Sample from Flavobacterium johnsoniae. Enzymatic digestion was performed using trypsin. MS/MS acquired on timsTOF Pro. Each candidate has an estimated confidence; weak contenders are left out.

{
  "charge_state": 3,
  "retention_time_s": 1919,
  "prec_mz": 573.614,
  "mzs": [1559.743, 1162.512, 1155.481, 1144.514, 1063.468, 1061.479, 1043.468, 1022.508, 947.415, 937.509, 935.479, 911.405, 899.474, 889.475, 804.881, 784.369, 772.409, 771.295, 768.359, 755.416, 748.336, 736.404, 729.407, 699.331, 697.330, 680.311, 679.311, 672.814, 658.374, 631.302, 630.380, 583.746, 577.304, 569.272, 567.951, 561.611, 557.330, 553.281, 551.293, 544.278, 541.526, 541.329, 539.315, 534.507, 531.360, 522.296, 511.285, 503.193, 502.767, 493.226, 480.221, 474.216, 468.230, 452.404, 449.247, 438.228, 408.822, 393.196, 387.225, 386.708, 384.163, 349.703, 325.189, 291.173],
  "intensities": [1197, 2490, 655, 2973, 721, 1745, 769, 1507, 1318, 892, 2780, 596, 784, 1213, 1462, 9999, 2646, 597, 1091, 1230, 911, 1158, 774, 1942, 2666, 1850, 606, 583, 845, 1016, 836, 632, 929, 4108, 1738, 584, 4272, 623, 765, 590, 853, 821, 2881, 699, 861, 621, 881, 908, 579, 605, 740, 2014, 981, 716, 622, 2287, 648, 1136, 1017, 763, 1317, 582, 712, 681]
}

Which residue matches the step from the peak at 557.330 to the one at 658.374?
The spacing comes out at 101.044. That corresponds to threonine (T), residue mass 101.048.

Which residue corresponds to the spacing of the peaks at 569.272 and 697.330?
gap=128.058; residue=glutamine (Q); residue mass=128.059

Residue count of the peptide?
Residue count: 16.

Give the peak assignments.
{"y4+": 438.228, "y5+ +M": 569.272, "y6+ +Q": 697.330, "y7+ +S": 784.369, "y8+ +Y": 947.415, "y8++": 474.216, "y10+ +GG": 1061.479, "y11+ +T": 1162.512, "y12++ +V": 631.302, "b5+": 557.330, "b6+ +T": 658.374, "b8+ +GG": 772.409, "b8++": 386.708, "b9+ +Y": 935.479, "b10+ +S": 1022.508, "y6-H2O+": 679.311, "y6-NH3+": 680.311, "y10-H2O+": 1043.468, "y11-H2O+": 1144.514, "y13-H2O++": 672.814, "b5-H2O+": 539.315, "a6+": 630.380, "p-NH3+++": 567.951}

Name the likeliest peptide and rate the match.
* KDITVTGGYSQMFGSK: 90%

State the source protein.
Alginate export (SAMN05444388_102158, A0A1M5ILD4), residues 372 to 387 (shared; other genes: 1).